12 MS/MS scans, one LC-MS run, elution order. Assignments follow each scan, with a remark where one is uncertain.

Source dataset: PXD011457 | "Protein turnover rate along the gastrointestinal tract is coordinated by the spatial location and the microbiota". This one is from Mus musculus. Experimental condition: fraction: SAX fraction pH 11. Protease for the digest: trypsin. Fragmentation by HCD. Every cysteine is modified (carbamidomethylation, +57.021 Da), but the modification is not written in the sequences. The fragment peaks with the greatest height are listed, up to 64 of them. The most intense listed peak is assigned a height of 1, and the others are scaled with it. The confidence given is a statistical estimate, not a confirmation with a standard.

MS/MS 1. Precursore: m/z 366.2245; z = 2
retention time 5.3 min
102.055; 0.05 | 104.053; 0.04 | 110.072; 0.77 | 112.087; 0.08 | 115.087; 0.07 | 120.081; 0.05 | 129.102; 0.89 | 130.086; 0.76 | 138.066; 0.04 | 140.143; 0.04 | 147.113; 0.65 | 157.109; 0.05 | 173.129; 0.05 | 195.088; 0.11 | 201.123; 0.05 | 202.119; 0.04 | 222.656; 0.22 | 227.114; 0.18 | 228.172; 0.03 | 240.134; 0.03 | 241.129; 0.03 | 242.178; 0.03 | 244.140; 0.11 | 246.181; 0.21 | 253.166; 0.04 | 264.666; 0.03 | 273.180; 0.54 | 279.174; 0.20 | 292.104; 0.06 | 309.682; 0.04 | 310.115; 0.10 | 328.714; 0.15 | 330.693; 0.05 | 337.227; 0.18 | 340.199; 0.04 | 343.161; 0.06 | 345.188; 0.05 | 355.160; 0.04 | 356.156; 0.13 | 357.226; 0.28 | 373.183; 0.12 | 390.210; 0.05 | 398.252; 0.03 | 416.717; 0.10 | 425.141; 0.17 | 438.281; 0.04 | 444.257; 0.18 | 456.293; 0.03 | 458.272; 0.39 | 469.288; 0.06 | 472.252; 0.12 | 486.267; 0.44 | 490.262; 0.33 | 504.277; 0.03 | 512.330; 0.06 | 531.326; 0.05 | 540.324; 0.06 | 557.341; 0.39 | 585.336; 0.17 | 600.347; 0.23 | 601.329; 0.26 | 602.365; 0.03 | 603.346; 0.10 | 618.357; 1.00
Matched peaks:
129.10	y1-H2O
130.09	y1-NH3
147.11	y1
173.13	a2
201.12	b2
240.13	b3-H2O
309.68	y6^2+
456.29	y4-H2O
531.33	y5
557.34	a6
585.34	b6
600.35	y6-H2O
601.33	y6-NH3
618.36	y6
Best candidate: ISGQKAK
Match confidence: 65%

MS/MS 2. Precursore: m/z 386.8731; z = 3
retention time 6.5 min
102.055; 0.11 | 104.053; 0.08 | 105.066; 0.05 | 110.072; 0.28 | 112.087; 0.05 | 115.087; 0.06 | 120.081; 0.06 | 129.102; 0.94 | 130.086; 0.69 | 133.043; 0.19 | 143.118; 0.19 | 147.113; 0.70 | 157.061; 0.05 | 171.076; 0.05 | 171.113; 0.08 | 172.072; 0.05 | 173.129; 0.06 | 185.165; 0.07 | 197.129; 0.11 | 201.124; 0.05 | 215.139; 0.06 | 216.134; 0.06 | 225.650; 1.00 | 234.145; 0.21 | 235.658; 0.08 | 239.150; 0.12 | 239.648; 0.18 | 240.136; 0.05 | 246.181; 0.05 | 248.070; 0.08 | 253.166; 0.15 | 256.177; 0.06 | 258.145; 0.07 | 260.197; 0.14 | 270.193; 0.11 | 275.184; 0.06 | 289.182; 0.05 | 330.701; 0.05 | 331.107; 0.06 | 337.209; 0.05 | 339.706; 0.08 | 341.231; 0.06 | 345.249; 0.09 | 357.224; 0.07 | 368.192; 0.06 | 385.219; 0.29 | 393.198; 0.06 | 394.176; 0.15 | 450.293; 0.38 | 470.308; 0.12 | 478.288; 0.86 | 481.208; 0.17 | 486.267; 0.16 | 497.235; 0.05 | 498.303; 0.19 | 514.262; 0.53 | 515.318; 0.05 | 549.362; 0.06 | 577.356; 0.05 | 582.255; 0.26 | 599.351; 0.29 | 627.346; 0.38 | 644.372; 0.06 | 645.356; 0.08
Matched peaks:
110.07	imm(H)
112.09	imm(R-NH3)
129.10	y1-H2O
130.09	y1-NH3
133.04	imm(C(cam))
147.11	y1
173.13	int VT-CO
201.12	int VT
216.13	y2-H2O
234.15	y2
239.65	b4^2+
248.07	int SC
253.17	b2-NH3
270.19	b2
289.18	b5^2+
330.70	b6-H2O^2+
339.71	b6^2+
341.23	b3
394.18	y3
450.29	a4
478.29	b4
481.21	y4
514.26	y9-H2O^2+
549.36	a5
577.36	b5
582.26	y5
Best candidate: IRAHVTSCSK
Match confidence: 99%
Modifications: only the fixed ones
Explained intensity: 58%
Source protein: E3 ubiquitin-protein ligase RNF114 (Rnf114, Q9ET26)

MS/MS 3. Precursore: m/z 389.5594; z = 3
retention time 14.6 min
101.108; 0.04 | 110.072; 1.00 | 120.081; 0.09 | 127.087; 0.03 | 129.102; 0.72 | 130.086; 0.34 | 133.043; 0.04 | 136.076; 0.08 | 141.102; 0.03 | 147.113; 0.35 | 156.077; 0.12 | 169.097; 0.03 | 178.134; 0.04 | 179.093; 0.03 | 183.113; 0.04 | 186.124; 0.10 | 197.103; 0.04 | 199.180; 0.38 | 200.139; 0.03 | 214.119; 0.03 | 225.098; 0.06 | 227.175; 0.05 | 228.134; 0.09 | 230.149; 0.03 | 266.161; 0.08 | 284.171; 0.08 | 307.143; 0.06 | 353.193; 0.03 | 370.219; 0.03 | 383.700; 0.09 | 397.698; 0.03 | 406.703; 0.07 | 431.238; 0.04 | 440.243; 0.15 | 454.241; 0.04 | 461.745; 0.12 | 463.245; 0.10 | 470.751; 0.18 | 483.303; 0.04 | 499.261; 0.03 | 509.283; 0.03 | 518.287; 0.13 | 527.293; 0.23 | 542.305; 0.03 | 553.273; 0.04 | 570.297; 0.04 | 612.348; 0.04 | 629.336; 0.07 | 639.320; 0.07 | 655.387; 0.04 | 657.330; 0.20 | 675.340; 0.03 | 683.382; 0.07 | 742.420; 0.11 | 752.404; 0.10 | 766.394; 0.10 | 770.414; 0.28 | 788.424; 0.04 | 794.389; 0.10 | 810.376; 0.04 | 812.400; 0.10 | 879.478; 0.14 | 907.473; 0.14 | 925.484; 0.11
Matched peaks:
101.11	imm(K)
110.07	imm(H)
129.10	y1-H2O
130.09	y1-NH3
147.11	y1
186.12	int NV-CO
197.10	int SH-CO
199.18	a2
200.14	int LN-CO
214.12	int NV
225.10	int SH
227.18	b2
228.13	int LN
266.16	y2-H2O
284.17	y2
353.19	y3-H2O
370.22	int NVR
461.75	y8-H2O^2+
470.75	y8^2+
483.30	int LNVR
499.26	int NVRE
518.29	y9-H2O^2+
527.29	y9^2+
553.27	y5-H2O
Best candidate: ILNVREASHK
Match confidence: 90%
Modifications: none
Explained intensity: 58%

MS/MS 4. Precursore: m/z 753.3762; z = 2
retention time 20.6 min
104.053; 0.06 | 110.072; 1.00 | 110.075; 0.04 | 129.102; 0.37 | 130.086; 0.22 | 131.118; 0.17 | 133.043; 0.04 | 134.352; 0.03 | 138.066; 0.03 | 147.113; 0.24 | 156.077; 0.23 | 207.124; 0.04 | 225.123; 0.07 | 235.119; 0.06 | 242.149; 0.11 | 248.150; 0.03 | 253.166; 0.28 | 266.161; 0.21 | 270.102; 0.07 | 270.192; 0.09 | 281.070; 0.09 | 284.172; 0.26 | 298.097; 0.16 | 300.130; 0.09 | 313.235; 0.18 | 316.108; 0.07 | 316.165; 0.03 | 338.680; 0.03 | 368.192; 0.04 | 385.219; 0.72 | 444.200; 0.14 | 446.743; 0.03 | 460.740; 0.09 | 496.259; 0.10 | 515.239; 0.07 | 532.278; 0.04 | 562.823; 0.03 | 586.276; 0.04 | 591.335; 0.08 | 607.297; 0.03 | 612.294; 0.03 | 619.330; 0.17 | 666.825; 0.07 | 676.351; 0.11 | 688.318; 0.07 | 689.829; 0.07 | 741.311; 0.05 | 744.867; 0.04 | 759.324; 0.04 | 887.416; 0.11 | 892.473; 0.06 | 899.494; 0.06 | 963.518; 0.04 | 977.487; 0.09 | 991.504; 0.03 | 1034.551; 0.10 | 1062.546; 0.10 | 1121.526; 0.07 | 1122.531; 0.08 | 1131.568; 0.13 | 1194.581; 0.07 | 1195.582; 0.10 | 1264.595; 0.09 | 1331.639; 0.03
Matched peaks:
110.07	imm(H)
129.10	y1-H2O
130.09	y1-NH3
133.04	imm(C(cam))
147.11	y1
207.12	int PH-CO
235.12	int PH
253.17	b2-NH3
266.16	y2-H2O
270.10	int CH-CO
270.19	b2
284.17	y2
298.10	int CH
316.17	int PFA
338.68	b6^2+
368.19	b3-NH3
385.22	b3
444.20	y3
460.74	b8^2+
496.26	b9^2+
515.24	y4
586.28	y5
591.34	a5
607.30	int PHGPFA
619.33	b5
676.35	b6
688.32	y12-NH3^2+
744.87	parent-NH3^2+
887.42	y8
963.52	a9
991.50	b9
1034.55	a10
1062.55	b10
1121.53	y10
1122.53	y10 13C
Best candidate: IRDPHGPFAACHK
Match confidence: 99%
Modifications: only the fixed ones
Explained intensity: 71%
Source protein: Mucin-2 (Fcgbp, E9Q9C6)

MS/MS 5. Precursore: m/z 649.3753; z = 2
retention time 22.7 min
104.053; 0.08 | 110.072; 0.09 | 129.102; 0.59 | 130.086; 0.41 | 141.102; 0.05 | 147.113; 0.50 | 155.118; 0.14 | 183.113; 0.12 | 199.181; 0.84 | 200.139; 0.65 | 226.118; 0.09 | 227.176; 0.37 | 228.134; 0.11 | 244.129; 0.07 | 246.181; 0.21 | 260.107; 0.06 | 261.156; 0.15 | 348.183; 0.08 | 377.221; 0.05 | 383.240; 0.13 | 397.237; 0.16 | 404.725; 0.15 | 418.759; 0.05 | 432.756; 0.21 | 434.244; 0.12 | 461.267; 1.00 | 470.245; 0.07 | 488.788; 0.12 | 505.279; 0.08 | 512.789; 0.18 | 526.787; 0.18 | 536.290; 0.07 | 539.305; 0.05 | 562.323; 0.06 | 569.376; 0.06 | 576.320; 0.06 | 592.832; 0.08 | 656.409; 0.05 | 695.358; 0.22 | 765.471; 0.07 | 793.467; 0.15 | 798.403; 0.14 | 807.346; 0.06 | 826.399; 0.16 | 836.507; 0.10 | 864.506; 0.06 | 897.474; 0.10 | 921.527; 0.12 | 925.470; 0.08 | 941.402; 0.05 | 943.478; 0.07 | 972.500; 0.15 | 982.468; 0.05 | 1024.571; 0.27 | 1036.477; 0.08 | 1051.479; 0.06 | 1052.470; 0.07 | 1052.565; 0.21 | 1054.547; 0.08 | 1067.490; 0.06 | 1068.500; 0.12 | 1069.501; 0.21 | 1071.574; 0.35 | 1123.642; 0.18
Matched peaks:
104.05	imm(M)
110.07	imm(H)
129.10	y1-H2O
130.09	y1-NH3
147.11	y1
199.18	a2
227.18	b2
246.18	y2
260.11	int AGM
377.22	y3
397.24	b7^2+
432.76	b8^2+
434.24	y4
461.27	b9^2+
505.28	y5
526.79	b10^2+
536.29	y10^2+
569.38	b5
576.32	b11^2+
592.83	y11^2+
656.41	b6
765.47	a7
793.47	b7
836.51	a8
864.51	b8
921.53	b9
972.50	y9
1024.57	a10
1052.57	b10
1054.55	y10-NH3
1071.57	y10
Best candidate: IIVSRSHAGMVK
Match confidence: 99%
Modifications: none
Explained intensity: 63%
Source protein: Golgi-resident adenosine 3',5'-bisphosphate 3'-phosphatase (Bpnt2, Q80V26)

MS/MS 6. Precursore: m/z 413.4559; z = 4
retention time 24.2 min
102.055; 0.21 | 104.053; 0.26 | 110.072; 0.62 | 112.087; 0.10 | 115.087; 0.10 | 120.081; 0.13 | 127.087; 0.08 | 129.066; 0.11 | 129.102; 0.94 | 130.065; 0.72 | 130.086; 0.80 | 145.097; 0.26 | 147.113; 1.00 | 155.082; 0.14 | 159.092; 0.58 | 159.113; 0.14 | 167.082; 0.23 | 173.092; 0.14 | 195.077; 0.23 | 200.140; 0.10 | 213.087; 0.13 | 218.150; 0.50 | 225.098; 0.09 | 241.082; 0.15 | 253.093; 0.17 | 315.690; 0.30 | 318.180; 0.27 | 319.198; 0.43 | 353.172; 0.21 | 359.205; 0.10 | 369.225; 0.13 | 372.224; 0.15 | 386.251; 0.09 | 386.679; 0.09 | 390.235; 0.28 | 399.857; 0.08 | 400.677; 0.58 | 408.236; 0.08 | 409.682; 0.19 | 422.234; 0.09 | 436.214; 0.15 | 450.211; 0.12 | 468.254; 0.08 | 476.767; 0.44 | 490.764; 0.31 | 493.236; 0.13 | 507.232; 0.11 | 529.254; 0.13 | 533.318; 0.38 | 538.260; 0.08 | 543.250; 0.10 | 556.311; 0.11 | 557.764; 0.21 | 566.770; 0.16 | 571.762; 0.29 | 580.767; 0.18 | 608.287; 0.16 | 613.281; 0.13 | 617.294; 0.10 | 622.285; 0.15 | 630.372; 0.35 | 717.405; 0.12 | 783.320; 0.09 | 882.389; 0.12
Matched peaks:
102.06	a1
112.09	imm(R-NH3)
129.10	y1-H2O
130.09	y1-NH3
147.11	y1
159.09	imm(W)
200.14	y2-H2O
218.15	y2
241.08	b2-H2O
319.20	y3
372.22	y4-H2O
390.24	y4
400.68	b6-H2O^2+
409.68	b6^2+
450.21	b7-H2O^2+
543.25	b8-H2O^2+
571.76	b9-H2O^2+
580.77	b9^2+
622.29	b10-H2O^2+
Best candidate: EERCSRVWGTATAK
Match confidence: 90%
Modifications: only the fixed ones
Explained intensity: 45%

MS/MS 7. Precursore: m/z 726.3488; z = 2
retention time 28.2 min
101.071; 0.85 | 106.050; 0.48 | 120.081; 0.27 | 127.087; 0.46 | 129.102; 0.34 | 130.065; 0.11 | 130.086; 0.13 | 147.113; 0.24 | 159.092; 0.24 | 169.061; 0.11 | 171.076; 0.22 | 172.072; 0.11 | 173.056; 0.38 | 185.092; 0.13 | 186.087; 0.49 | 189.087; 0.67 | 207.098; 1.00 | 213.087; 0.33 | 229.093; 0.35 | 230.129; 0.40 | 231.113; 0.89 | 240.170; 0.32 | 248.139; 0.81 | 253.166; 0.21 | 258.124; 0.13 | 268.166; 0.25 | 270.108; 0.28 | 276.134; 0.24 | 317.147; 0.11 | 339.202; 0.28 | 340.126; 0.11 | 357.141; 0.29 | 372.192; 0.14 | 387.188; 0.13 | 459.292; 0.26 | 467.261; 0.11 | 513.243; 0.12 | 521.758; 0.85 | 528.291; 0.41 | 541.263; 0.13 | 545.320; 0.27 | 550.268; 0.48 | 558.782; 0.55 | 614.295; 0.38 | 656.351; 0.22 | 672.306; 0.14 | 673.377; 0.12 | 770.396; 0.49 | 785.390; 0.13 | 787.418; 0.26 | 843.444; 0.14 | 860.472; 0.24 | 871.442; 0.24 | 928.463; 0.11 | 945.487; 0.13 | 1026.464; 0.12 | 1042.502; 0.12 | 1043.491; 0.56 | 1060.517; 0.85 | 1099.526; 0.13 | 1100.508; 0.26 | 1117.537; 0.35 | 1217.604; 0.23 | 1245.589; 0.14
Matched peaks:
101.07	a1
106.05	y1
120.08	imm(F)
173.06	int GD
186.09	int GQ
189.09	y2-H2O
207.10	y2
248.14	a2
258.12	b2-H2O
276.13	b2
317.15	y3-H2O
372.19	b3-NH3
521.76	b9-H2O^2+
528.29	b4-NH3
545.32	b4
550.27	b10-H2O^2+
614.30	b11-H2O^2+
656.35	b5-NH3
673.38	b5
770.40	b6-NH3
787.42	b6
871.44	b7-NH3
928.46	b8-NH3
945.49	b8
1042.50	b9-H2O
1043.49	b9-NH3
1060.52	b9
1099.53	b10-H2O
1100.51	b10-NH3
1117.54	b10
1217.60	a11
1245.59	b11
Best candidate: QFLRQNTGDGQTS
Match confidence: 99%
Modifications: none
Explained intensity: 61%
Source protein: Golgi apparatus membrane protein TVP23 homolog B (Tvp23b, Q9D8T4)

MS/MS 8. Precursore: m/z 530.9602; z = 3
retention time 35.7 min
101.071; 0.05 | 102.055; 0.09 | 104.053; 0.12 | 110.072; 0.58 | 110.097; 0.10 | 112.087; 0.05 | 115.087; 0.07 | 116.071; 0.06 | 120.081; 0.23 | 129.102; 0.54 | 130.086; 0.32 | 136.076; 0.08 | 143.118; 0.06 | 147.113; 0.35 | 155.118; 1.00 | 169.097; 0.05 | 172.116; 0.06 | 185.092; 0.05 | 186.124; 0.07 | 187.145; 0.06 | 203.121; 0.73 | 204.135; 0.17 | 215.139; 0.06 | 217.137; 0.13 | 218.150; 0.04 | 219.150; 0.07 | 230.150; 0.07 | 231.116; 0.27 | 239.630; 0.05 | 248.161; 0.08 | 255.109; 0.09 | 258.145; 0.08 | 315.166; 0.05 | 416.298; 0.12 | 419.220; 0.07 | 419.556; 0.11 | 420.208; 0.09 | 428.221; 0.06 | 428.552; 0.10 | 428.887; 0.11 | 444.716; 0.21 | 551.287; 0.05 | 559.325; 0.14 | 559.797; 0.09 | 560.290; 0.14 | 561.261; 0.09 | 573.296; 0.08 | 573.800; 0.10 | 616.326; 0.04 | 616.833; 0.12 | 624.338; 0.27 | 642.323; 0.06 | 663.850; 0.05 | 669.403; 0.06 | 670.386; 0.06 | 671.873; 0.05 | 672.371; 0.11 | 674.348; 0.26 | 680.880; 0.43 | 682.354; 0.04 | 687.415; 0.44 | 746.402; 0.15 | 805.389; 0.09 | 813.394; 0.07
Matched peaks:
104.05	imm(M)
112.09	imm(R-NH3)
129.10	y1-H2O
130.09	y1-NH3
147.11	y1
203.12	a2
231.12	b2
416.30	y3
624.34	y11^2+
669.40	y6-H2O
670.39	y6-NH3
671.87	y12-H2O^2+
672.37	y12-NH3^2+
680.88	y12^2+
687.42	y6
746.40	y13^2+
Best candidate: VMITTSRDPSSRLK
Match confidence: 90%
Modifications: none
Explained intensity: 42%
Source protein: U3 small nucleolar ribonucleoprotein protein IMP4 (Imp4, Q8VHZ7)

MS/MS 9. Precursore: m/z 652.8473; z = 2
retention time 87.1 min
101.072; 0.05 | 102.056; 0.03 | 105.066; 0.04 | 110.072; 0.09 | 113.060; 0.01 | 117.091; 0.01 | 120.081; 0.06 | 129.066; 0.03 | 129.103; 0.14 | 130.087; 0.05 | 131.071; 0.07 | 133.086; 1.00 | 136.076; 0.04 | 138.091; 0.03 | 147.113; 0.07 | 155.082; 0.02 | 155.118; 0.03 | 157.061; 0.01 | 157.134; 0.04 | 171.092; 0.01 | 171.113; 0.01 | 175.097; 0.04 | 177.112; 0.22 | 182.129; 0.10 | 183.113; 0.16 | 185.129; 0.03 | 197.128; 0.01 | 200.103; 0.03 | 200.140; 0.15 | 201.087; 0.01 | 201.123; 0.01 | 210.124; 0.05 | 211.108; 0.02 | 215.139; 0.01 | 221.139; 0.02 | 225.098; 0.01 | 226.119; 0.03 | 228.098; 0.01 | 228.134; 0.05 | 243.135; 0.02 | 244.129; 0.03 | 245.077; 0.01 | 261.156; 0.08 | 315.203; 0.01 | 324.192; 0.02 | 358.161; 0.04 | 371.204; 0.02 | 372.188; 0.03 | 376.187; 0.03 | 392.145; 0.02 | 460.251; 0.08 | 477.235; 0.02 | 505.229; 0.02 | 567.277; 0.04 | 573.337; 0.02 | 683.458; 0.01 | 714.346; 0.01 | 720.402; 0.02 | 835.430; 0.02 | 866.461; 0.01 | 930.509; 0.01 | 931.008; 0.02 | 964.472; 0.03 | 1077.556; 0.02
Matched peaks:
101.07	a1
102.06	imm(E)
120.08	imm(F)
129.10	y1-H2O
130.09	y1-NH3
147.11	y1
200.14	a2
210.12	b2-H2O
211.11	b2-NH3
228.13	b2
244.13	y2-NH3
261.16	y2
324.19	b3-NH3
358.16	int IED
371.20	y3-H2O
372.19	y3-NH3
376.19	int DFI
392.15	int EDF
460.25	y4
505.23	int IEDF
567.28	b5-H2O
573.34	y5
714.35	b6-H2O
720.40	y6
835.43	y7
964.47	y8
1077.56	y9
Best candidate: QVIEDFIAQNK
Match confidence: 99%
Modifications: none
Explained intensity: 35%
Source protein: DnaJ homolog subfamily C member 16 (Dnajc16, Q80TN4)

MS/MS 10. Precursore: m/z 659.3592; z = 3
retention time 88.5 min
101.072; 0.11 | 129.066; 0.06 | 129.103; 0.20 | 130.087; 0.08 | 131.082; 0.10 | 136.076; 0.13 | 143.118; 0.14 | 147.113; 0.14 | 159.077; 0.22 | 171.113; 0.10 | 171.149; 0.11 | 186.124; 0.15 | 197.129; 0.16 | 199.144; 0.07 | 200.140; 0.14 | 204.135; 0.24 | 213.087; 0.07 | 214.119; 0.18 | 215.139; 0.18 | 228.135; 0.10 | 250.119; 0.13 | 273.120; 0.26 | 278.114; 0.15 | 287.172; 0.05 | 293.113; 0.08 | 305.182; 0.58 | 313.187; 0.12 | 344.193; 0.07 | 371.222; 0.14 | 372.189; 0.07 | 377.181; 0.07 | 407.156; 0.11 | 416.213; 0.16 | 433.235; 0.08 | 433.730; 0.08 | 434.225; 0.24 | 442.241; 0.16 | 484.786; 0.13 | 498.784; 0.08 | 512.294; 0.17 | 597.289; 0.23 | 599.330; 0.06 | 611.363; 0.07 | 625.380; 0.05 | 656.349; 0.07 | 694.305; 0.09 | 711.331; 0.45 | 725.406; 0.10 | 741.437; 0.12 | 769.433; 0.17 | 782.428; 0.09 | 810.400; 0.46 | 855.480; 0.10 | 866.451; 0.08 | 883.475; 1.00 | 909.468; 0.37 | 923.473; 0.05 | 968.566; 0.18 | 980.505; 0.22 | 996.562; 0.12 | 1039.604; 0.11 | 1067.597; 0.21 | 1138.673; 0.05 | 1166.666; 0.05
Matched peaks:
129.10	y1-H2O
130.09	y1-NH3
131.08	a2
136.08	imm(Y)
143.12	int VA-CO
147.11	y1
159.08	b2
171.11	int VA
171.15	int VV-CO
186.12	y2-H2O
199.14	int VV
200.14	int IN-CO
204.14	y2
214.12	int NV
228.14	int IN
250.12	int NY-CO
273.12	b3
278.11	int NY
287.17	y3-H2O
293.11	int YE
305.18	y3
313.19	int VVN
344.19	a4
372.19	b4
377.18	int VNY
407.16	int NYE
416.21	y4-H2O
433.24	b9-H2O^2+
433.73	b9-NH3^2+
434.23	y4
442.24	b9^2+
498.78	b10^2+
597.29	y5
599.33	b6
656.35	b7
694.31	y6-NH3
711.33	y6
741.44	a8
769.43	b8
810.40	y7
855.48	a9
866.45	b9-NH3
883.48	b9
909.47	y8
968.57	a10
980.51	y9
996.56	b10
1039.60	a11
1067.60	b11
1138.67	a12
1166.67	b12
Best candidate: TGNVARGINIAVVNYETGK
Match confidence: 99%
Modifications: none
Explained intensity: 86%
Source protein: Protein FAM3B (Fam3b, Q9D309)

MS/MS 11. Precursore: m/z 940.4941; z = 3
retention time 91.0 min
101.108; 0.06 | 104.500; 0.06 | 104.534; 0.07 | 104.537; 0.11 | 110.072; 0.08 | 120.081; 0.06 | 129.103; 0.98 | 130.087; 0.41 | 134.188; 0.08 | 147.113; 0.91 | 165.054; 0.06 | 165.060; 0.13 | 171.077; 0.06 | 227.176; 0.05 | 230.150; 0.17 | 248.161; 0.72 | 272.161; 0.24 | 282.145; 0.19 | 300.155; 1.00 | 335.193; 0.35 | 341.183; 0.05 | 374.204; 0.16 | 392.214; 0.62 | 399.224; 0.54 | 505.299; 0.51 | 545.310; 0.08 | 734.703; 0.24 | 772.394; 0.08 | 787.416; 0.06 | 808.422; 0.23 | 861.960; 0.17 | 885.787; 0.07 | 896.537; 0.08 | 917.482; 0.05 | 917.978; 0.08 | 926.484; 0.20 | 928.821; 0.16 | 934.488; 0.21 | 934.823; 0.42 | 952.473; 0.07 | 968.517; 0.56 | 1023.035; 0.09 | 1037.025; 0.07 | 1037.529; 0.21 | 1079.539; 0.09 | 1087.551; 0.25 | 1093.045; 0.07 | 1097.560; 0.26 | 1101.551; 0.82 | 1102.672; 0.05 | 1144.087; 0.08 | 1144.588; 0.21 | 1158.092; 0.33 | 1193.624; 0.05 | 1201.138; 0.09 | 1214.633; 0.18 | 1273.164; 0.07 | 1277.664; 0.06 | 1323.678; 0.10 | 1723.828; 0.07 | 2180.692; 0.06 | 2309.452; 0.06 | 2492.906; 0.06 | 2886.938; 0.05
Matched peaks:
101.11	imm(K)
110.07	imm(H)
129.10	y1-H2O
130.09	y1-NH3
147.11	y1
227.18	int IL
230.15	y2-H2O
248.16	y2
272.16	a3
282.15	b3-H2O
300.16	b3
335.19	y3
374.20	y4-H2O
392.21	y4
399.22	b4
505.30	y5
808.42	b15^2+
861.96	y16^2+
917.48	y17-H2O^2+
917.98	y17-H2O^2+ 13C
926.48	y17^2+
934.49	parent-H2O^3+
934.82	parent-NH3^3+
968.52	b9
1037.03	b19^2+
1079.54	b10-H2O
1093.05	b20-NH3^2+
1097.56	b10
1101.55	b20^2+
1158.09	b21^2+
1214.63	b22^2+
1277.66	b24-H2O^2+
Best candidate: (+42.01)-SGLVLGQRDEPAGHRLSQEEILGSTK
Match confidence: 90%
Modifications: acetylation on the N-terminus
Explained intensity: 78%
Source protein: Kinesin light chain 4 (Klc4, Q9DBS5)

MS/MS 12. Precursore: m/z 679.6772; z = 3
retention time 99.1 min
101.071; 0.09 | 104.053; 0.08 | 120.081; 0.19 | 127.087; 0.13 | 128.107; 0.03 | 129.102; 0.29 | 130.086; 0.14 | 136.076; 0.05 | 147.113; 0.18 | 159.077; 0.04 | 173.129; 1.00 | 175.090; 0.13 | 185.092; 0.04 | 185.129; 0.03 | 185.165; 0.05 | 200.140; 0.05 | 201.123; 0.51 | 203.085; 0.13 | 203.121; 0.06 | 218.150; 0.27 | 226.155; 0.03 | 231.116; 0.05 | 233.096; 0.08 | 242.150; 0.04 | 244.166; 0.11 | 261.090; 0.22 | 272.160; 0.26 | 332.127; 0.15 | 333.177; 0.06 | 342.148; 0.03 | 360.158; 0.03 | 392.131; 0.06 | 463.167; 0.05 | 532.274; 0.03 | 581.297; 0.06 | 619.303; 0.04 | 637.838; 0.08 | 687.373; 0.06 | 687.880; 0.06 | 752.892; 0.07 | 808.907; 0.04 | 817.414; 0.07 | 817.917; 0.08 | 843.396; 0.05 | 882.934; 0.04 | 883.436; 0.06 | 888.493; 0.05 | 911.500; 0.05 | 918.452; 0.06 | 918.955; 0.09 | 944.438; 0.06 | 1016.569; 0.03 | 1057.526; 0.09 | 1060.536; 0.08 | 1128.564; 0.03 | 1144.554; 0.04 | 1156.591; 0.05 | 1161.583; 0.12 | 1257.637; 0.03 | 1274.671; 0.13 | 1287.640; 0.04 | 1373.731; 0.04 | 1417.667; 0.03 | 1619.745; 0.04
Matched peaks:
120.08	imm(F)
129.10	y1-H2O
130.09	y1-NH3
136.08	imm(Y)
147.11	y1
173.13	a2
185.13	int LA
200.14	y2-H2O
201.12	b2
218.15	y2
272.16	int SLA
581.30	b10^2+
637.84	b11^2+
918.96	y16^2+
1144.55	b10-NH3
1161.58	b10
1257.64	b11-NH3
1274.67	b11
1619.75	b14
Best candidate: SLRGYHRSFGLDDDSLAK
Match confidence: 90%
Modifications: none
Explained intensity: 55%
Source protein: Interferon-inducible GTPase 5 (Irgc, Q8C262)